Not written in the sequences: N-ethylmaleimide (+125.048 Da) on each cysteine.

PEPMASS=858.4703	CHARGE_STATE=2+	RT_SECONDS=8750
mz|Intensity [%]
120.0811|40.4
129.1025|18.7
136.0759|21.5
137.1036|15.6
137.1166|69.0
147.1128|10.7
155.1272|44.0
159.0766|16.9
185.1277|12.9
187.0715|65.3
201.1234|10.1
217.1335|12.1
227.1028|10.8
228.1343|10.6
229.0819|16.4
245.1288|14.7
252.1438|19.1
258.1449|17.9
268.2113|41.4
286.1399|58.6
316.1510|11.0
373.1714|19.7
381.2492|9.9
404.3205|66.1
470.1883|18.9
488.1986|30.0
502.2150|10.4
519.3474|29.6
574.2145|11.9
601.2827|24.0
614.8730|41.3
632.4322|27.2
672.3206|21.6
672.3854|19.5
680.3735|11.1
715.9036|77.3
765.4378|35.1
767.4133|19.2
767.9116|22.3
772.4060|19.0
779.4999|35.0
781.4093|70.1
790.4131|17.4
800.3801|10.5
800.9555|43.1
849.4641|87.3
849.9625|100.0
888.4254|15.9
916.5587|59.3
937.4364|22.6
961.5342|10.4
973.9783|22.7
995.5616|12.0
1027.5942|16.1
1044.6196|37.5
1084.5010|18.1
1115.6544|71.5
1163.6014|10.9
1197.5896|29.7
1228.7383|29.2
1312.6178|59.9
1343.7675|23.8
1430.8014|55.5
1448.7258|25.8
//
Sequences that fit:
1. DAVSDLAQHFLDK(+8.01)IK(+8.01) - 0.99
Calculated monoisotopic mass: 1714.9225 Da
Bonds covered: 14 of 14
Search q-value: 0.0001
Source protein: T-complex protein 1 subunit delta (CCT4, Q9VK69)
Organism: Drosophila melanogaster
Observed mass: 1714.926 Da
Peak identities: [(120.0811, "immonium F"), (137.1166, "y1-H2O+"), (155.1272, "y1+"), (159.0766, "a2+"), (185.1277, "int(LA)"), (187.0715, "b2+"), (252.1438, "int(DK(+8.01))"), (258.1449, "a3+"), (268.2113, "y2+"), (286.1399, "b3+"), (316.1510, "int(SDL)"), (373.1714, "b4+"), (404.3205, "y3+"), (470.1883, "b5-H2O+"), (488.1986, "b5+"), (519.3474, "y4+"), (601.2827, "b6+"), (614.8730, "y10++"), (632.4322, "y5+"), (672.3206, "b7+"), (672.3854, "y11++"), (715.9036, "y12++"), (765.4378, "y13++"), (772.4060, "b14-H2O++"), (779.4999, "y6+"), (781.4093, "b14++"), (800.3801, "b8+"), (800.9555, "y14++"), (849.4641, "prec-H2O++"), (849.9625, "prec-NH3++"), (916.5587, "y7+"), (937.4364, "b9+"), (1027.5942, "y8-NH3+"), (1044.6196, "y8+"), (1084.5010, "b10+"), (1115.6544, "y9+"), (1197.5896, "b11+"), (1228.7383, "y10+"), (1312.6178, "b12+"), (1343.7675, "y11+"), (1430.8014, "y12+"), (1448.7258, "b13+")]

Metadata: Sample origin: Drosophila melanogaster. Experimental condition: strain: S2R+; material: cells; silac mix: Hakai knockdown (heavy) vs lacZ control knockdown (light), forward. Protein cleavage by trypsin. How were the spectra acquired? On Q Exactive Plus, using HCD.